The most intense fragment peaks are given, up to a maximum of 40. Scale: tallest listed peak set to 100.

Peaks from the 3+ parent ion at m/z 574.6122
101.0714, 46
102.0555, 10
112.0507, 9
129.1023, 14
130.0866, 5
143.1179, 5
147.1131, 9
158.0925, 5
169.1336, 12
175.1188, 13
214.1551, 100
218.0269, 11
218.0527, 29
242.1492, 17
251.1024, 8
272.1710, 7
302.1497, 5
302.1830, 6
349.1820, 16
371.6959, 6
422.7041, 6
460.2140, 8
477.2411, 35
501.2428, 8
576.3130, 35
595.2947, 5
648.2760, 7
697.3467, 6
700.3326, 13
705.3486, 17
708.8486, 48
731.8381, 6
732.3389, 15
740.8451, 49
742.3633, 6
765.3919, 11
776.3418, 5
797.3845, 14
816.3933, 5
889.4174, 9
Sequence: [Carbamidomethyl]-ALSRQEM[Oxidation]QEVQSSR, probability 80%
Observed mass: 1720.815 Da
Fragment matches: a2 214.1551; y12(2+) 740.8451; y12-CH4SO(2+) 708.8486; a1 101.0714; y4 477.2411; y5 576.3130; y6 705.3486; b2 242.1492; y3 349.1820; y13(2+) 797.3845; y1 175.1188; E immonium 102.0555; b7 889.4174; int(SRQE) 501.2428; y4-NH3 460.2140; b6(2+) 371.6959; y12-H2O(2+) 731.8381; y1-NH3 158.0925

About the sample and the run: The sample was sourced from Homo sapiens. The protein sample was treated with trypsin for digestion. Fragmentation: HCD; instrument: Q Exactive HF.